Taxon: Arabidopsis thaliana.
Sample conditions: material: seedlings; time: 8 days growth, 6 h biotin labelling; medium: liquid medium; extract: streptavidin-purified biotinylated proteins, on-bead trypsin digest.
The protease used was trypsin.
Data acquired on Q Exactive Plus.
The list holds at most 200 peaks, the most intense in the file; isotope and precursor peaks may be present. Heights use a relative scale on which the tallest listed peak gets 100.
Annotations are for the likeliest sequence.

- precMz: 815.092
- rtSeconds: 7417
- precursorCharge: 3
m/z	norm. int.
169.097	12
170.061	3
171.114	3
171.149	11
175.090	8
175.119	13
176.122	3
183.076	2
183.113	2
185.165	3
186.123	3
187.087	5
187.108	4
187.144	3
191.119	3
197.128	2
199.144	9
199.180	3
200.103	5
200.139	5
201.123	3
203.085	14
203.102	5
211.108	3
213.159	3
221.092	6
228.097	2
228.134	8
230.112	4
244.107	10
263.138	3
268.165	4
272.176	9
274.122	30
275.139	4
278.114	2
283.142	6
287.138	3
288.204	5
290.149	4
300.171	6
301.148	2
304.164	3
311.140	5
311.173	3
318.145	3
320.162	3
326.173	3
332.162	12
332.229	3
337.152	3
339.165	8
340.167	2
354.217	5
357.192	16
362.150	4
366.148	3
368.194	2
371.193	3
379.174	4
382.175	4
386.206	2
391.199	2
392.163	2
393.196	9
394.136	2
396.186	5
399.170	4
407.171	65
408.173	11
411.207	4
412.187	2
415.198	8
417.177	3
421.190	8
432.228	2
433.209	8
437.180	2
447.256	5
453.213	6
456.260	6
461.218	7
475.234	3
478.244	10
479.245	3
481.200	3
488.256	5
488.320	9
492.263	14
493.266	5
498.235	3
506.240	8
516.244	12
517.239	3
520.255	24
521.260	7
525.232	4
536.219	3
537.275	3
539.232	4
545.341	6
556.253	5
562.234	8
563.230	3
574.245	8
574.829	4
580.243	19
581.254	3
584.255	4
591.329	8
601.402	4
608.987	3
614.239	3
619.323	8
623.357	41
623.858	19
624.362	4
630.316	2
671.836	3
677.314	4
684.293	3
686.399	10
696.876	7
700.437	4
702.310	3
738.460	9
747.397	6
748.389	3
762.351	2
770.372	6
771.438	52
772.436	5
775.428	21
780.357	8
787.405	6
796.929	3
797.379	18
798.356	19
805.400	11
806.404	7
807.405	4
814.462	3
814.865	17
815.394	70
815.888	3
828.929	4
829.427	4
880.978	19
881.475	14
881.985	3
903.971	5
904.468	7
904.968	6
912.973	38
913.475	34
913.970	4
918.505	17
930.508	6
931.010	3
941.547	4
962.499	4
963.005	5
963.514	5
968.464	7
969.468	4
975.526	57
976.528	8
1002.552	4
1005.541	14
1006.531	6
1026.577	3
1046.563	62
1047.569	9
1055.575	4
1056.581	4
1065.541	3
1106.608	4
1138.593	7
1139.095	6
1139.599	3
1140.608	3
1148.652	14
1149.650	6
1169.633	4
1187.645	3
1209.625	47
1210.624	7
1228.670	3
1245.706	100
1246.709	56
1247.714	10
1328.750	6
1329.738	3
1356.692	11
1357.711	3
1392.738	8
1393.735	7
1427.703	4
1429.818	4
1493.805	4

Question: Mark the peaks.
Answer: 175.119 is y1, 288.204 is y2, 488.320 is y4, 601.402 is y5, 738.460 is y6, 1148.652 is y10, 574.829 is y10++, 1245.706 is y11, 623.357 is y11++, 1392.738 is y12, 696.876 is y12++, 747.397 is y13++, 828.929 is y14++, 912.973 is y16++, 962.499 is y17++, 221.092 is b2, 407.171 is b3, 520.255 is b4, 619.323 is b5, 787.405 is b7, 1228.670 is y11-NH3, 1328.750 is y12-CH4SO, 796.929 is y14-CH4SO++, 880.978 is y16-CH4SO++, 903.971 is y16-H2O++, 904.468 is y16-NH3++, 930.508 is y17-CH4SO++, 379.174 is a3, 492.263 is a4, 591.329 is a5, 268.165 is int(VPA), 283.142 is int(PNA), 332.162 is int(PAY), 357.192 is int(GWI), 433.209 is int(PAYT), 456.260 is int(GWIV), 580.243 is int(PAYTM[Oxidation]), 176.122 is y1 isotope, 408.173 is b3 isotope, 493.266 is a4 isotope, 521.260 is b4 isotope, 623.858 is y11++ isotope, 624.362 is y11++ 2nd isotope, 829.427 is y14++ isotope, 881.475 is y16-CH4SO++ isotope, 904.968 is y16-NH3++ isotope, 913.475 is y16++ isotope, 913.970 is y16++ 2nd isotope, 931.010 is y17-CH4SO++ isotope, 963.005 is y17++ isotope, 963.514 is y17++ 2nd isotope, 1149.650 is y10 isotope, 1246.709 is y11 isotope, 1247.714 is y11 2nd isotope, 1393.735 is y12 isotope

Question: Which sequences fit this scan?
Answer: {"YGWIVPAYTM[Oxidation]PPNAQHITVLR": "99%"}
Looks chimeric with: MAAFYAGFPETVAVR (2+, m/z 815.41): 203.085 is b2, 274.122 is b3, 421.190 is b4, 545.341 is y5, 584.255 is b5, 771.438 is y7, 918.505 is y8, 975.526 is y9, 1046.563 is y10, 1209.625 is y11, 1356.692 is y12